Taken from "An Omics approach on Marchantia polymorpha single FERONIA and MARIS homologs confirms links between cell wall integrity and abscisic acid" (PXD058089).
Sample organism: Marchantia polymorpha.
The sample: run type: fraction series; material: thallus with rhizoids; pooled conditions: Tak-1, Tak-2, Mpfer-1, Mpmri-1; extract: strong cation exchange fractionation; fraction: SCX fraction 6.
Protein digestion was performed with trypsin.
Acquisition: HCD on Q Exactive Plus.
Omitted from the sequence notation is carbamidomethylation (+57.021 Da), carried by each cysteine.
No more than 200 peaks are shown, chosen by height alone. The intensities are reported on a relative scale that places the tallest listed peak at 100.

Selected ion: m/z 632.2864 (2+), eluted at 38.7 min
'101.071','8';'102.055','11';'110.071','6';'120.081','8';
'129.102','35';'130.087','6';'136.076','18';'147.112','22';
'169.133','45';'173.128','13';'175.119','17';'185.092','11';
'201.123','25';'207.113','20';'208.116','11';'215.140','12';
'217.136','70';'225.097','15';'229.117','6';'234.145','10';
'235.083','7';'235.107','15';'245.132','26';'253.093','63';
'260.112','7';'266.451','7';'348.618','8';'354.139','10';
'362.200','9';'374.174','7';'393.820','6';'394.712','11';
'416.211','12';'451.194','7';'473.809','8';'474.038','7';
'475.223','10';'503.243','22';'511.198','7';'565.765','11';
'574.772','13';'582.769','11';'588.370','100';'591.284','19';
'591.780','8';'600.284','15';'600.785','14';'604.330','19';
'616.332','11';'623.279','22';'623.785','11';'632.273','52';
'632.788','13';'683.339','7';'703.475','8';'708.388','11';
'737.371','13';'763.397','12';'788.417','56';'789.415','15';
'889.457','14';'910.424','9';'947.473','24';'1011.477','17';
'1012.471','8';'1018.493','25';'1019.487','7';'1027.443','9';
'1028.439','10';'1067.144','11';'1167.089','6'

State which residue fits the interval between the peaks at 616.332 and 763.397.
Delta = 147.065; match: phenylalanine (F) (residue mass 147.068).

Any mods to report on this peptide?
Yes, list oxidation on M4.

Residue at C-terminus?
K, that is, lysine.

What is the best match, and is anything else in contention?
DHTM[Oxidation]FLSGPDK
Certainty: very high, 99%

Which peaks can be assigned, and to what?
147.112 (y1), 416.211 (y4), 503.243 (y5), 616.332 (y6), 763.397 (y7), 910.424 (y8), 1011.477 (y9), 574.772 (y10++), 253.093 (b2), 354.139 (b3), 129.102 (y1-H2O), 130.087 (y1-NH3), 947.473 (y9-CH4SO), 565.765 (y10-H2O++), 235.083 (b2-H2O), 225.097 (a2), 600.284 (prec-CH4SO++), 623.279 (prec-H2O++), 110.071 (imm H), 120.081 (imm F), 600.785 (prec-CH4SO++ 13C), 623.785 (prec-H2O++ 13C), 1012.471 (y9 13C)